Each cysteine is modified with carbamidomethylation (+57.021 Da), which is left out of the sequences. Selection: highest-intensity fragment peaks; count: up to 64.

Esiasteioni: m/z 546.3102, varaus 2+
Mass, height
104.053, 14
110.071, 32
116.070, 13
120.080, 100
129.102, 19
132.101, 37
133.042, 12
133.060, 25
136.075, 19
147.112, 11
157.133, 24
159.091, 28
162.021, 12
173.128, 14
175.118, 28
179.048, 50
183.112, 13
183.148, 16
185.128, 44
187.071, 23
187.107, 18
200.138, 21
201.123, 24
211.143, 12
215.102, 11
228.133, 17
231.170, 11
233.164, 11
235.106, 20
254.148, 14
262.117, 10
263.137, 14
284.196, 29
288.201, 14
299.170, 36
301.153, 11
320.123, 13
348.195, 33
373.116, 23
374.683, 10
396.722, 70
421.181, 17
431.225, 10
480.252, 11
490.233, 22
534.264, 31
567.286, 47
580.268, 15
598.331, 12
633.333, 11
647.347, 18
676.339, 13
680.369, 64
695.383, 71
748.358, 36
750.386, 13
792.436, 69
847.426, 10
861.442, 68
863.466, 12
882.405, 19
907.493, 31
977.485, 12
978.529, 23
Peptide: IPAHDIVDVL [very strong]
Calculated monoisotopic mass: 1090.6023 Da | Error: +3.3 ppm | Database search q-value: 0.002 | Neutral mass: 1090.606 Da
Labelled peaks: 110.071 (imm. H), 132.101 (y1), 183.148 (a2), 211.143 (b2), 231.170 (y2), 421.181 (internal-PAHD), 431.225 (b8(2+)), 534.264 (b5), 633.333 (internal-PAHDIV), 647.347 (b6), 861.442 (b8), 863.466 (y8-H2O), 978.529 (y9)

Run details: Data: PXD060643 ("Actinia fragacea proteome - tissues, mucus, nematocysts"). Organism(s): Actinia fragacea. Proteins were digested with trypsin. The peptides were measured on Q Exactive HF.